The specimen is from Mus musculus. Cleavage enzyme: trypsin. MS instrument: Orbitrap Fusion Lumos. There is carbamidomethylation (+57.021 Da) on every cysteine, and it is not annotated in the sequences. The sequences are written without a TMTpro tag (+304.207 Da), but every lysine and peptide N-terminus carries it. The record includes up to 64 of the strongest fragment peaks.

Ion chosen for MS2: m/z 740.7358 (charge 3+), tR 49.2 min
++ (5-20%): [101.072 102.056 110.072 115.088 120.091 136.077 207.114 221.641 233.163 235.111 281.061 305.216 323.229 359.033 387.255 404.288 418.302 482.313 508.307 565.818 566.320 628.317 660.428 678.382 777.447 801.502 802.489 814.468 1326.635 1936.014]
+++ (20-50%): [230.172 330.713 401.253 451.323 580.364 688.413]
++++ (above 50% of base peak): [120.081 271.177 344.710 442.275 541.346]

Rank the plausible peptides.
HVFIVDDFESFEK
Probability correct: 0.99

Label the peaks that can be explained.
| m/z | ion |
|---|---|
| 102.056 | E immonium |
| 110.072 | H immonium |
| 120.081 | F immonium |
| 207.114 | int SF-CO |
| 221.641 | b1++ |
| 235.111 | int SF |
| 271.177 | b2++ |
| 305.216 | cleaved tag |
| 344.710 | b3++ |
| 401.253 | b4++ |
| 442.275 | b1 |
| 451.323 | y1 |
| 508.307 | b6++ |
| 541.346 | b2 |
| 565.818 | b7++ |
| 566.320 | b7++ iso1 |
| 580.364 | y2 |
| 660.428 | a3 |
| 688.413 | b3 |
| 801.502 | b4 |
| 814.468 | y4 |

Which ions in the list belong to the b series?
b1, b2, b3, b4, b6 and b7.

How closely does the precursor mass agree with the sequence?
The calculated m/z is 740.7326, so the error is +4.3 ppm.

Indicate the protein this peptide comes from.
Collagen alpha-1(XII) chain (Col12a1, Q60847), residues 2481 to 2493.

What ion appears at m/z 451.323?
For m/z 451.323, the assignment is y1: the last residue (K), charge 1+.